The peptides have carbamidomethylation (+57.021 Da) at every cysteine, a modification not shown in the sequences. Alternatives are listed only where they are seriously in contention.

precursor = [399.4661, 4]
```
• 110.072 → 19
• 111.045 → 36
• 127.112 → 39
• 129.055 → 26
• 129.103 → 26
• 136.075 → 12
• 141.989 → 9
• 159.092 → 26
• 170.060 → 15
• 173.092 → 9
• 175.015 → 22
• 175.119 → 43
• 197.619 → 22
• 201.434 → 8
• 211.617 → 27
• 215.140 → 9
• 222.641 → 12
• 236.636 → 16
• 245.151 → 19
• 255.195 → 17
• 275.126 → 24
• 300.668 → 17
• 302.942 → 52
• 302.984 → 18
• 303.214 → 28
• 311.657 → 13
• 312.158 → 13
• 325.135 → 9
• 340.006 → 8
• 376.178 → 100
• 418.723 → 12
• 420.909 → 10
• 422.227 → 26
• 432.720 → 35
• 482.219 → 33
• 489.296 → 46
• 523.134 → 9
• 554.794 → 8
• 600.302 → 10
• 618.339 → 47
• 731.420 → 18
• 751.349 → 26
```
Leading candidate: RQHAEELLEWKR (prob. 99%)
Molecular formula: C70H111N23O20
Precursor mass error: -1.4 ppm
Backbone bonds with an ion: 8 of 11
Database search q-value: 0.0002
From protein: Centrosome-associated protein 350 (CEP350, Q5VT06)
Species: Homo sapiens
Precursor neutral mass: 1593.835 Da
Order not fixed by the main ion series: R1-H3, A4-E5
What each peak is: y1 at 175.119, y2 at 303.214, y3 at 489.296, y3++ at 245.151, y4 at 618.339, y5 at 731.420, b3 at 422.227, b3++ at 211.617, b5++ at 311.657, b6 at 751.349, b6++ at 376.178, b7++ at 432.720, y3-NH3++ at 236.636, y4-H2O++ at 300.668, immonium H at 110.072, immonium W at 159.092

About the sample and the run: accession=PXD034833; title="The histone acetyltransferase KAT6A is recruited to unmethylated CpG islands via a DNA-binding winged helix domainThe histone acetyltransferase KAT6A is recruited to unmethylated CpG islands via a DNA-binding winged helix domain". Derived from Homo sapiens. Recorded for this sample: strain: HEK293; material: cells; extract: FLAG immunoprecipitation. The peptides result from digestion with trypsin. Note that the data were acquired on Q Exactive HF with HCD fragmentation.